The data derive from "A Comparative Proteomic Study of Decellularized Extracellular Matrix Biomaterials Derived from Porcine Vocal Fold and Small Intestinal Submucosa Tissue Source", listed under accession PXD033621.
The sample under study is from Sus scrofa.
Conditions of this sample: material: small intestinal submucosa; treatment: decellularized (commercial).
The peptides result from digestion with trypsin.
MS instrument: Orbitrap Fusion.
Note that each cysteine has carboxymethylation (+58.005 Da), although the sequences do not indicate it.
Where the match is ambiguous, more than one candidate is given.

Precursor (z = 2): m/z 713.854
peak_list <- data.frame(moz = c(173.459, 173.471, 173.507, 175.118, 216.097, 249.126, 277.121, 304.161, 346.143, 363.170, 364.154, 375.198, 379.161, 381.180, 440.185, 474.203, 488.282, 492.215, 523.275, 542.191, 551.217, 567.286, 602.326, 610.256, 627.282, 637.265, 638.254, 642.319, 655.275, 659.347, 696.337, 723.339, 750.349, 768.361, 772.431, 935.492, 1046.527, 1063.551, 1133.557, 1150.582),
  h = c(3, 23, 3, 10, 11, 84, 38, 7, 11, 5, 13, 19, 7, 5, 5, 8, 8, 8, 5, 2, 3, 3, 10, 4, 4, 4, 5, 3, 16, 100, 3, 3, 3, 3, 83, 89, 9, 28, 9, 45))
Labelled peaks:
659.347,y(6)
935.492,y(8)
249.126,a(2)
772.431,y(7)
1150.582,y(10)
277.121,b(2)
1063.551,y(9)
375.198,y(3)
655.275,b(5)
364.154,b(3)
216.097,internal-SQ
346.143,b(3)-H2O
602.326,y(5)
175.118,y(1)
1046.527,y(9)-NH3
1133.557,y(10)-NH3
488.282,y(4)
492.215,b(4)
474.203,b(4)-H2O
379.161,internal-SQY
304.161,y(2)
523.275,y(9)-H2O 2+
638.254,b(5)-NH3
627.282,a(5)
637.265,b(5)-H2O
642.319,y(6)-NH3
768.361,b(6)
750.349,b(6)-H2O
567.286,y(10)-NH3 2+
Leading candidate: M(+31.99)LSQYLGNIAER
Estimated confidence: good, 85%
Next best: n/a
Modified residues: dioxidation on M1
Chemical formula: C60H99N17O21S
Intensity explained: 92%
Cleavages seen: 10 of 11
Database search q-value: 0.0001
Observed mass: 1425.693 Da